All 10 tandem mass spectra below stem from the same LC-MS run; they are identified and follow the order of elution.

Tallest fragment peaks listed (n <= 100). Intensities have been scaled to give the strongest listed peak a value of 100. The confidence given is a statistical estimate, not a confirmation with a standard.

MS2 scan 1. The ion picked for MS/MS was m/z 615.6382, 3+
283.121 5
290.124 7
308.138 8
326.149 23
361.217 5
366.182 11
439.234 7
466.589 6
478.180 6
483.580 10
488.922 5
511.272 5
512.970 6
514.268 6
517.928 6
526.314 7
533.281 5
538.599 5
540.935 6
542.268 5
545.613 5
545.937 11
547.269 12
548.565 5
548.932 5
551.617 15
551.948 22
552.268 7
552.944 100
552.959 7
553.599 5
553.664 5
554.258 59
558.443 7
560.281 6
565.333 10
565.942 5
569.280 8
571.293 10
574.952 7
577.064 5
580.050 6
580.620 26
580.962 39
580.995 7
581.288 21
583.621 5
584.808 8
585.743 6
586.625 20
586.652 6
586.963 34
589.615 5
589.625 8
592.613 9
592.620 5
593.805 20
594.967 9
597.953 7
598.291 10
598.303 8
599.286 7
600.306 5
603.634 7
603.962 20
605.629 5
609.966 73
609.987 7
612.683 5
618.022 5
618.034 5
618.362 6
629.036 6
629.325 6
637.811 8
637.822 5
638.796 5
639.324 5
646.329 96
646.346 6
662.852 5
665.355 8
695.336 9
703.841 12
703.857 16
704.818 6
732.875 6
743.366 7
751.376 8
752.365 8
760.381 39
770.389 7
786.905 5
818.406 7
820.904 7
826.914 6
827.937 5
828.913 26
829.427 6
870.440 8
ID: STHLDPERKMKTNNSS (99%)
Theoretical neutral mass: 1843.8847 Da
Backbone bonds with an ion: 9 of 15
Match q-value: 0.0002
Neutral mass: 1843.893 Da
Ions assigned: y14^3 at 552.94, y11^2 at 646.33, p-NH3^3 at 609.97, b5 at 554.26, y13^2 at 760.38, y15^3+i at 586.96, y14^2 at 828.91, b3 at 326.15, y15^3 at 586.63, b12-H2O^2 at 703.86, y12^2 at 703.84, int(HLD) at 366.18, y12-NH3^2 at 695.34, b3-H2O at 308.14, y13-H2O^2 at 751.38, b15^2 at 870.44, b10^2 at 598.30, y11-NH3^2 at 637.81, b4 at 439.23, b14-NH3^2 at 818.41, b14^2 at 826.91, y9^2 at 533.28

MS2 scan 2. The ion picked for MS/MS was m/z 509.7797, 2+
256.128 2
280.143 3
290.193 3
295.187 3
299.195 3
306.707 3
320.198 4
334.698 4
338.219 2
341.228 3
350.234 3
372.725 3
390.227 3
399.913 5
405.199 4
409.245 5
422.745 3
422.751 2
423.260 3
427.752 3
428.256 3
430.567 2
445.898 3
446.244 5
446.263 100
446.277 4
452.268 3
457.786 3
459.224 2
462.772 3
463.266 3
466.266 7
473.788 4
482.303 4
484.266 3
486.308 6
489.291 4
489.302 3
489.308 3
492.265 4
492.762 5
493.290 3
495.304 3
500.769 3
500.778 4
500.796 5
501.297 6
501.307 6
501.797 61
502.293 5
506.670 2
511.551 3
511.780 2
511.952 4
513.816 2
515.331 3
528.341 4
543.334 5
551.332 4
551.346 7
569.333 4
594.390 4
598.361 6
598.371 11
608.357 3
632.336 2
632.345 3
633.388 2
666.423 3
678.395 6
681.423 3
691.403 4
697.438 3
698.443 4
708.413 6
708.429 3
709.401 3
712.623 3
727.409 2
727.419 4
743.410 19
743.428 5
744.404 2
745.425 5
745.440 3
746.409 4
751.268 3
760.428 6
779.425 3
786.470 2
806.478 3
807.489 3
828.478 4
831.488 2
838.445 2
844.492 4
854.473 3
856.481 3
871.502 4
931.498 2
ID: SSVLRAEKE (90%)
Theoretical neutral mass: 1017.5455 Da
Backbone bonds with an ion: 8 of 8
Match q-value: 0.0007
Neutral mass: 1017.545 Da
Ions assigned: b7 at 743.41, y8^2 at 466.27, y6 at 745.43, b5 at 543.33, y7 at 844.49, b8 at 871.50, y3 at 405.20, p-H2O^2 at 500.78, y7^2 at 422.75, a5 at 515.33, b8-NH3 at 854.47, y5 at 632.34, b3-H2O at 256.13, y6-H2O at 727.41

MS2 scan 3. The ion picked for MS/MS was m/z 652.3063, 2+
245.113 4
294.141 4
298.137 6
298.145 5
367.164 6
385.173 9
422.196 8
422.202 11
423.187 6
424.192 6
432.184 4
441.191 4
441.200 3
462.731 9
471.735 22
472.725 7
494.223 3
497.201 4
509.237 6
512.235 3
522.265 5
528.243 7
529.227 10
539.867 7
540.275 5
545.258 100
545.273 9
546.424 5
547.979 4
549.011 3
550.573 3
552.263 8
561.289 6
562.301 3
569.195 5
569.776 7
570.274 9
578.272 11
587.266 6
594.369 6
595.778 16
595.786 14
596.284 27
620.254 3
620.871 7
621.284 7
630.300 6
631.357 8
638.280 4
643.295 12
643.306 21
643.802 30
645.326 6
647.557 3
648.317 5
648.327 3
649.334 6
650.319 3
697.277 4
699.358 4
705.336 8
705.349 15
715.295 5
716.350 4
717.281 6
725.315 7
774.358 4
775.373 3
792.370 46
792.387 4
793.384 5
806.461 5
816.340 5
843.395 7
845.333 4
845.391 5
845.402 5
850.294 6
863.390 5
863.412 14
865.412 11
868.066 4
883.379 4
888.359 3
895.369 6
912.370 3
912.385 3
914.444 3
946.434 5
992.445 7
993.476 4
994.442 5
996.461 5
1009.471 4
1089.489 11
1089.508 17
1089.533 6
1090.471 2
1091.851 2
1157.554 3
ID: (+42.01)-ATPEASGSGEKVE (99%)
Theoretical neutral mass: 1302.5939 Da
Backbone bonds with an ion: 8 of 12
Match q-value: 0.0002
Neutral mass: 1302.598 Da
Ions assigned: y11^2 at 545.26, y8 at 792.37, p-NH3^2 at 643.80, y11 at 1089.51, y12^2 at 595.78, y9 at 863.41, p-H2O^2 at 643.30, int(PEASGS) at 529.23, b12-NH3^2 at 570.27, int(PEAS) at 385.17, y7 at 705.34, y10 at 992.45, b8-H2O at 725.32, b12-H2O^2 at 569.78, y12-NH3^2 at 587.27, b4-H2O at 423.19, y5 at 561.29, y6-H2O at 630.30, y9-H2O at 845.40, y6 at 648.32, y8-H2O at 774.36, b3-H2O at 294.14, b7-H2O at 638.28, b5-H2O at 494.22, b5 at 512.24, b4 at 441.20

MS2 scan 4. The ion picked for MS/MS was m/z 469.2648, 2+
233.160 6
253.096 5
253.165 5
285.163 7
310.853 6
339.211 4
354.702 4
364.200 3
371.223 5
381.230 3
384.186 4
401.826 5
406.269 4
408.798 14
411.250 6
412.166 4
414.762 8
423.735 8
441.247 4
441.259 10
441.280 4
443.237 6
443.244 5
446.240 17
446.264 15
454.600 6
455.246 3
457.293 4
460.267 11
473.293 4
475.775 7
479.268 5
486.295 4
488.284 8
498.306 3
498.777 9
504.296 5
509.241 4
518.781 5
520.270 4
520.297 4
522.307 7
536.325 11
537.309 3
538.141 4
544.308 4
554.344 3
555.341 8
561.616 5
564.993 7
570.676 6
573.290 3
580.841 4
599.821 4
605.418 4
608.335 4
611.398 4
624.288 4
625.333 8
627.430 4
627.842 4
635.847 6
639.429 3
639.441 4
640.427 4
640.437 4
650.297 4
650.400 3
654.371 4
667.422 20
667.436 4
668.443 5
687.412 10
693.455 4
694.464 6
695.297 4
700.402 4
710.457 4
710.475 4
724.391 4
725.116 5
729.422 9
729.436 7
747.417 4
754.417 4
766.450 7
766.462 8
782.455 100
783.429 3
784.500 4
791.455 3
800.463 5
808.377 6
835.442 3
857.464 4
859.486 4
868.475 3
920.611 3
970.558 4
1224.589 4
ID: GNLRILDH (99%)
Theoretical neutral mass: 936.5141 Da
Backbone bonds with an ion: 5 of 7
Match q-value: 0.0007
Neutral mass: 936.515 Da
Ions assigned: b7 at 782.46, b6 at 667.42, b4 at 441.26, y6 at 766.46, y4-H2O at 479.27, y2-H2O at 253.10, y3 at 384.19, a6 at 639.43, b5 at 554.34, int(RILD) at 498.31, b6-NH3 at 650.40

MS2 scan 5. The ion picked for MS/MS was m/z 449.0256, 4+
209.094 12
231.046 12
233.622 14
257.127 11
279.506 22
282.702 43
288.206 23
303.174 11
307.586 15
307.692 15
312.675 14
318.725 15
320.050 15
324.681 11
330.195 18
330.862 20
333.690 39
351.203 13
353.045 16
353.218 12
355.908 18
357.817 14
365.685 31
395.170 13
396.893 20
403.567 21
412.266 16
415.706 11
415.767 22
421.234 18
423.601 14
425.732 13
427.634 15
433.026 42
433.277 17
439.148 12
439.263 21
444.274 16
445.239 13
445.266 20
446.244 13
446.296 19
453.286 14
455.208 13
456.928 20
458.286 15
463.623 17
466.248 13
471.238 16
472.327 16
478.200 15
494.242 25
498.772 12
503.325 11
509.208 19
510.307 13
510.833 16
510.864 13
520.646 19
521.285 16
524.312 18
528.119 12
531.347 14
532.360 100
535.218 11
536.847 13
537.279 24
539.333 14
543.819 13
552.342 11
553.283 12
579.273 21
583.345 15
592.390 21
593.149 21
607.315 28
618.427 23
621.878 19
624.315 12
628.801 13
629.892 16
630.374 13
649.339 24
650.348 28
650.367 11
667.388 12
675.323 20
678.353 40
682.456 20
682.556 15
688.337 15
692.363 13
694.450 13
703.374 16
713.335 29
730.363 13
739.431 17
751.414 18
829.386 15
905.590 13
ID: (+42.01)-M(+15.99)LRRDPRKPLAILR (85%)
Theoretical neutral mass: 1792.0618 Da
Backbone bonds with an ion: 5 of 13
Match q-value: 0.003
Neutral mass: 1792.073 Da
Ions assigned: y9^2 at 532.36, p-CH4SO^4 at 433.03, b5^2 at 365.69, b5-NH3 at 713.34, y2 at 288.21, b9^3 at 403.57, y6 at 682.46, p-CH4SO^4+i at 433.28, y4 at 472.33, b5 at 730.36

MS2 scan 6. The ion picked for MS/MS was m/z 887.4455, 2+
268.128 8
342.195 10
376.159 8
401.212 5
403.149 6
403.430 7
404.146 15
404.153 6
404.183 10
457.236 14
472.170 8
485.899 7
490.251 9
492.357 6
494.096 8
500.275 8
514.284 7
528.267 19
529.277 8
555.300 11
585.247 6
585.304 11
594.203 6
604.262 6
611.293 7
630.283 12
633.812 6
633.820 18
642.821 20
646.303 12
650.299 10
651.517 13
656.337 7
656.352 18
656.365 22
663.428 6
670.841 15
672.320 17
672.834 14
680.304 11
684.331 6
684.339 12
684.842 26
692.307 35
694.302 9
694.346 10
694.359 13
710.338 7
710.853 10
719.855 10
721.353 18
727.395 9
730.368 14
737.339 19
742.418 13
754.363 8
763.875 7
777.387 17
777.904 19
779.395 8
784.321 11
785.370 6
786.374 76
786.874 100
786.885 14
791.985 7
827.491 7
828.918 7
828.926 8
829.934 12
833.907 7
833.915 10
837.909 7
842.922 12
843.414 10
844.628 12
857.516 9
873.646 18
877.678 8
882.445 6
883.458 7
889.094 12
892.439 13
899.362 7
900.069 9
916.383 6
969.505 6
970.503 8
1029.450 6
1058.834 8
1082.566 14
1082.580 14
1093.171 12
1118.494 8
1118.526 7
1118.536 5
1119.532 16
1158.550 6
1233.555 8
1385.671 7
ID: VLEDAKPESISDTADLA (99%)
Theoretical neutral mass: 1772.8680 Da
Backbone bonds with an ion: 12 of 16
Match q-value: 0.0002
Neutral mass: 1772.876 Da
Ions assigned: b15^2+i at 786.87, b15^2 at 786.37, y7 at 692.31, b13-NH3^2 at 684.84, b6 at 656.37, b12^2 at 642.82, b5 at 528.27, b4 at 457.24, b10 at 1082.57, y9 at 892.44, b13-H2O^2 at 684.34, b16^2 at 842.92, b11^2 at 585.30, b16-H2O^2 at 833.92, b14-H2O^2 at 719.86, y5 at 490.25, a5 at 500.28, b13 at 1385.67, y11 at 1118.53, y16-H2O^2 at 828.92, y16^2 at 837.91, b9 at 969.51, b12-H2O^2 at 633.81, b8 at 882.45, int(DTAD) at 403.15

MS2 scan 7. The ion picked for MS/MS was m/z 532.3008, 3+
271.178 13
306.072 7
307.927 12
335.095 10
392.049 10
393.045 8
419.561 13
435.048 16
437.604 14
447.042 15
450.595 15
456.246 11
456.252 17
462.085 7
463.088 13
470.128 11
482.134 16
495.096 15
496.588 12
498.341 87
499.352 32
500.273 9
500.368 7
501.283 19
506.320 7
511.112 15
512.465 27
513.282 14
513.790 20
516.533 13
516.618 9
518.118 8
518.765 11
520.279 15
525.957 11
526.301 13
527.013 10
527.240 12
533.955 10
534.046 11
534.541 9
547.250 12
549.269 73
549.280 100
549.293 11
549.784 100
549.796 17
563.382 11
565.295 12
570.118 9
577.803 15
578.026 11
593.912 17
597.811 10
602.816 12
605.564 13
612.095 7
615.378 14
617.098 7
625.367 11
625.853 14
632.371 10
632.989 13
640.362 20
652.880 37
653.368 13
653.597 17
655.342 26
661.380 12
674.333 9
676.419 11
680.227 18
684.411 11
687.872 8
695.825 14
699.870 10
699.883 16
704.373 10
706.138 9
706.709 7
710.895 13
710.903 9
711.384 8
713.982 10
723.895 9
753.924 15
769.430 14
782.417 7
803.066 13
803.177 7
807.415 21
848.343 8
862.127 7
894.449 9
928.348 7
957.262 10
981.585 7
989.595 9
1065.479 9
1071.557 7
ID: SWPRLRDADPILR (99%)
Theoretical neutral mass: 1593.8740 Da
Backbone bonds with an ion: 6 of 12
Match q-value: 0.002
Neutral mass: 1593.881 Da
Ions assigned: b9^2 at 549.28, b9^2+i at 549.78, y4 at 498.34, y11-NH3^2 at 652.88, b5 at 640.36, b12^2 at 710.90, p-H2O^3 at 526.30, y2-NH3 at 271.18, y11^2 at 661.38, b7^2 at 456.25, y6 at 684.41, b10^2 at 597.81, b7-NH3 at 894.45, y7-NH3 at 782.42

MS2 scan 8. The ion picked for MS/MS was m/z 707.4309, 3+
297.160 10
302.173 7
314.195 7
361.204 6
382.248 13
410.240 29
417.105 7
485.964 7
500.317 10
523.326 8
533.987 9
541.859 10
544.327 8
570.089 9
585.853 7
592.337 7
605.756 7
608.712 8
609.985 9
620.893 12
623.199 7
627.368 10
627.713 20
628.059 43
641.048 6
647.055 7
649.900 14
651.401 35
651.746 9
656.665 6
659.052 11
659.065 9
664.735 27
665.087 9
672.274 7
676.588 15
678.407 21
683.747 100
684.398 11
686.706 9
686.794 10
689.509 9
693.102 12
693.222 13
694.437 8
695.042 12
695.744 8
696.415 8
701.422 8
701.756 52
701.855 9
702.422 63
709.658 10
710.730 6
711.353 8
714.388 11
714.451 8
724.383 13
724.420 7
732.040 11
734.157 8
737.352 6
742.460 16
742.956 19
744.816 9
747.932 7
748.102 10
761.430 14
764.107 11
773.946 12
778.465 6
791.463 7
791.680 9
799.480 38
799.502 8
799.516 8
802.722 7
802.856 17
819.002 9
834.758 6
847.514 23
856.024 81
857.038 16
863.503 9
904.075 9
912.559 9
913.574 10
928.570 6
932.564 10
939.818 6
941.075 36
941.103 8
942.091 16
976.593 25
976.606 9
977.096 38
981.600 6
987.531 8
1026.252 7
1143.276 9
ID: APAGILNGKLVSAQIRDRLK (90%)
Theoretical neutral mass: 2119.2590 Da
Backbone bonds with an ion: 9 of 19
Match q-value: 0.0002
Neutral mass: 2119.271 Da
Ions assigned: y19^3 at 683.75, y15^2 at 856.02, p-NH3^3 at 701.76, y18^2+i at 977.10, y14^2 at 799.48, y17^2 at 941.08, y18^3 at 651.40, b5 at 410.24, y18^2 at 976.59, y15-NH3^2 at 847.51, y13^2+i at 742.96, y13^2 at 742.46, y11^2 at 649.90, a5 at 382.25, b4 at 297.16, y17-NH3^2 at 932.56, y16^2 at 912.56, b6 at 523.33, p-H2O^3 at 701.42, y8-H2O at 981.60, y7 at 928.57

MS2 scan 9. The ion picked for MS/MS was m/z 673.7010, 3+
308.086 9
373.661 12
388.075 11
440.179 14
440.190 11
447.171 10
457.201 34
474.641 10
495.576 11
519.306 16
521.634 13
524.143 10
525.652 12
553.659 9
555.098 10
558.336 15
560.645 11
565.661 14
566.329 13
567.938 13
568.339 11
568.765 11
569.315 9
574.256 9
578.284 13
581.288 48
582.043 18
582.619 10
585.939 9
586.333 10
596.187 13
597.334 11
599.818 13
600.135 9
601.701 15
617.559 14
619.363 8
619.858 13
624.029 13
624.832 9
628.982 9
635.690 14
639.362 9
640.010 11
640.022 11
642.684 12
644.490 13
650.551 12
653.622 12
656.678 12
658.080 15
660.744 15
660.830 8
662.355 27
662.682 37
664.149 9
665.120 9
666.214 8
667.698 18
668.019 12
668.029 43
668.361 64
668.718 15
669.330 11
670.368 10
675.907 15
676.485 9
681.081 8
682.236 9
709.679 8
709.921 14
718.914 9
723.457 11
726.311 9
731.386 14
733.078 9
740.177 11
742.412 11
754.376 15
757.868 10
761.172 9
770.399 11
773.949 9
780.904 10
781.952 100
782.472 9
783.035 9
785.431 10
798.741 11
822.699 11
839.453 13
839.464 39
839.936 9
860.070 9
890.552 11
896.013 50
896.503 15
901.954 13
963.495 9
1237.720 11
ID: NNLDPDLPYKFLKAKKD (90%)
Theoretical neutral mass: 2018.0837 Da
Backbone bonds with an ion: 5 of 16
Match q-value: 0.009
Neutral mass: 2018.081 Da
Ions assigned: y13^2 at 781.95, p-NH3^3+i at 668.36, y15^2 at 896.01, p-NH3^3 at 668.03, y14^2 at 839.46, b4 at 457.20, p-H2O^3 at 667.70, y11^2 at 675.91, b4-NH3 at 440.18, y10 at 1237.72, y10^2 at 619.36

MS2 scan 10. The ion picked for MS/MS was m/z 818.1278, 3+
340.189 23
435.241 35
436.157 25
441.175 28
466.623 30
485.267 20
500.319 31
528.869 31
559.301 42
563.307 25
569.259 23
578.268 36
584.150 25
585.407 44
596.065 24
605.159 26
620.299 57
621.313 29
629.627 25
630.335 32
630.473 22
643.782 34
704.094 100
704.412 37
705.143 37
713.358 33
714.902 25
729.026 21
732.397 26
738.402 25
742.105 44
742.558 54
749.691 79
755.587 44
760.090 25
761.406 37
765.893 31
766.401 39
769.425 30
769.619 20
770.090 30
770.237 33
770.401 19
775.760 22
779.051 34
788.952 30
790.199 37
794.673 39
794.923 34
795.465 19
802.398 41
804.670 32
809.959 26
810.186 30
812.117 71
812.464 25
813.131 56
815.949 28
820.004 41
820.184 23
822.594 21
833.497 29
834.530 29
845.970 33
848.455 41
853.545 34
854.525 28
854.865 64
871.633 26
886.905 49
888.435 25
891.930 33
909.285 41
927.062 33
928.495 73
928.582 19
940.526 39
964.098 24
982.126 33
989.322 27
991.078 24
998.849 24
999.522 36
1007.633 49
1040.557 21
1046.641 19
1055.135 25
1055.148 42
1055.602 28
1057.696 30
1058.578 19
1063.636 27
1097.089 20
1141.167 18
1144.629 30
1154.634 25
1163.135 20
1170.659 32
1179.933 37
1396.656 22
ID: (+42.01)-ADDPSAADRNVEIWKIKKLIK (90%)
Theoretical neutral mass: 2451.3486 Da
Backbone bonds with an ion: 8 of 20
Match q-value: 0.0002
Neutral mass: 2451.362 Da
Ions assigned: p-H2O^3 at 812.12, y6 at 742.56, y9^2 at 585.41, y19^3 at 742.11, y8^2 at 528.87, b20-H2O^2 at 1144.63, y13^2 at 834.53, y18^2 at 1055.14, p-NH3^3 at 812.46, b13 at 1396.66, b18^2 at 1040.56, b19^2 at 1097.09

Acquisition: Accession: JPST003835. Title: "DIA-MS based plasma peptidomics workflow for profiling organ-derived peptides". Taxonomy: Mus musculus. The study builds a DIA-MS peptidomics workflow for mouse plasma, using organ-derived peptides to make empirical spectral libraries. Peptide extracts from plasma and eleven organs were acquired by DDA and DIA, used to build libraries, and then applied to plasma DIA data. Sample conditions: material: liver; extract: endogenous peptide extract. Was there a digestion step? No, the peptides were measured without protease treatment. Instrument for these spectra: timsTOF HT.